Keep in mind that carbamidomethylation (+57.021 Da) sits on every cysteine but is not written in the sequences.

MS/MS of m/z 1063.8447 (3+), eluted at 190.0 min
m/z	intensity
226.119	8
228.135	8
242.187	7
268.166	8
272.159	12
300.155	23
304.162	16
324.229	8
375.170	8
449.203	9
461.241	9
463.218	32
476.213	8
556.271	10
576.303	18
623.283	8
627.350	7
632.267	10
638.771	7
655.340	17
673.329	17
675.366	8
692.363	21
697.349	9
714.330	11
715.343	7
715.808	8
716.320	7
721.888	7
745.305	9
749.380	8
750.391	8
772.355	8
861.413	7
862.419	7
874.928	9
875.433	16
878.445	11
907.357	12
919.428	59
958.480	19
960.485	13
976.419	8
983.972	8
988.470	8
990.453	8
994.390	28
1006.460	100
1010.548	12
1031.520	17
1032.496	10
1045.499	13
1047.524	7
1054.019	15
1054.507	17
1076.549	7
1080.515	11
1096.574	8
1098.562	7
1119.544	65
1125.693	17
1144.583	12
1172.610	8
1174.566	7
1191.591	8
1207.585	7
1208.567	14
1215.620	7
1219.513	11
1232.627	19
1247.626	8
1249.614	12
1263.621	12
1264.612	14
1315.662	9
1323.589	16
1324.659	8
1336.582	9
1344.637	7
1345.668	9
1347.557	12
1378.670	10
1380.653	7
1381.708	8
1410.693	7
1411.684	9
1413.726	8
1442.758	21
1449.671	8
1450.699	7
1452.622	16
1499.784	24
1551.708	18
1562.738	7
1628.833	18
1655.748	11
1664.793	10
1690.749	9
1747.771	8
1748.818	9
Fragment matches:
GPL internal	268.166
IEG internal	300.155
y2	304.162
PLL internal	324.229
b3	375.170
y4	476.213
y5	623.283
b5	632.267
y13++	721.888
y14++	750.391
b7	907.357
y8	919.428
b8	994.390
y9	1006.460
y21++	1098.562
y10	1119.544
y11-NH3	1215.620
b10	1219.513
y11	1232.627
b12	1347.557
y13	1442.758
y14	1499.784
y15	1628.833
b15	1690.749
b16	1747.771
Peptide matches:
1. M[Oxidation]QVEQM[Oxidation]QSPQGATIEGPLLISPQAFGDER	0.99
Calculated mass: 3188.5118 Da
Precursor error: +0.1 ppm
Share of listed intensity explained: 38%
Bonds covered: 16 of 28
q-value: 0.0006
Stretches of unproven order: M1-V3, E4-Q5, M6-Q7, P9-Q10, G11-A12, T13-I14, P17-L18, P22-A24, G26-D27, E28-R29

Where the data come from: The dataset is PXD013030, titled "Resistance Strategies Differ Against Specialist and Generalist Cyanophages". Recorded for this sample: organism: Synechococcus; treatment: cyanophage infection. Protease used: trypsin. These are HCD spectra acquired on Q Exactive.